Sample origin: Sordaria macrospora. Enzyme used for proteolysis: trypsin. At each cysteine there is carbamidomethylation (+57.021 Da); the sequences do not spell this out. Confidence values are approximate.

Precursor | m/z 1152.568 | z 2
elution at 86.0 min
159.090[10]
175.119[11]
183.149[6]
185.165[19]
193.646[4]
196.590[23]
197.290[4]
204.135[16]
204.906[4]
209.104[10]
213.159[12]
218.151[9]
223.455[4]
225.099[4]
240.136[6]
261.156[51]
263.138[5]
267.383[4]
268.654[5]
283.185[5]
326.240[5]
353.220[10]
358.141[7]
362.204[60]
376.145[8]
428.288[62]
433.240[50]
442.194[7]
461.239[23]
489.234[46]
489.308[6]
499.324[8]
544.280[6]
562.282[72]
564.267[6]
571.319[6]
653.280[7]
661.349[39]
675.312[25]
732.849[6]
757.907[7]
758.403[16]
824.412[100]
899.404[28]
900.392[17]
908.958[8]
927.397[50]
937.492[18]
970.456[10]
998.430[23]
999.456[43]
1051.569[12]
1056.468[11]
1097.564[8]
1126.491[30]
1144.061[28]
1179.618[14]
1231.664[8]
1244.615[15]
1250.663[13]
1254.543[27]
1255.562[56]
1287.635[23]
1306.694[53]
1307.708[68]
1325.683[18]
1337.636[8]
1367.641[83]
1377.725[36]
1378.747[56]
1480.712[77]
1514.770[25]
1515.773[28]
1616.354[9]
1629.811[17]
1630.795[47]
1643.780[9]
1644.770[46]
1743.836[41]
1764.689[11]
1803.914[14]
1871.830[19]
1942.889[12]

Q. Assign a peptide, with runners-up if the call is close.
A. [-17.0265]-QTYIWDHAGAQLIYVEATGGK, 99%

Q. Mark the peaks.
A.
mz,ion
204.14,y2 +GK
261.16,y3 +G
362.20,y4 +T
433.24,y5 +A
562.28,y6 +E
661.35,y7 +V
824.41,y8 +Y
937.49,y9 +I
1306.69,y13
1377.73,y14 +A
1514.77,y15 +H
757.91,y15 2+
1629.81,y16 +D
376.15,b3 +[-17.0265]-QTY
489.23,b4 +I
675.31,b5 +W
927.40,b7 +DH
998.43,b8 +A
1126.49,b10 +GA
1254.54,b11 +Q
1367.64,b12 +L
1480.71,b13 +I
1643.78,b14 +Y
544.28,y6-H2O
1231.66,y12-H2O
358.14,b3-H2O
461.24,a4
899.40,a7
1144.06,p-NH3 2+
209.10,int HA
263.14,int YV
489.31,int LIYV
159.09,imm(W)
1307.71,y13 isotope
1515.77,y15 isotope

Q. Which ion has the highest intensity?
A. The peak at m/z 824.412 belongs to y8, i.e. the last 8 residues (YVEATGGK), charge 1+.

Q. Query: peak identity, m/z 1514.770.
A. m/z 1514.770 is identified as y15, representing the last 15 residues (HAGAQLIYVEATGGK), charge 1+.

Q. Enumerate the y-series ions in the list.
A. y2, y3, y4, y5, y6, y7, y8, y9, y13, y14, y15 and y16.

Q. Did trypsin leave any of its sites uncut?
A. Missed cleavages: none.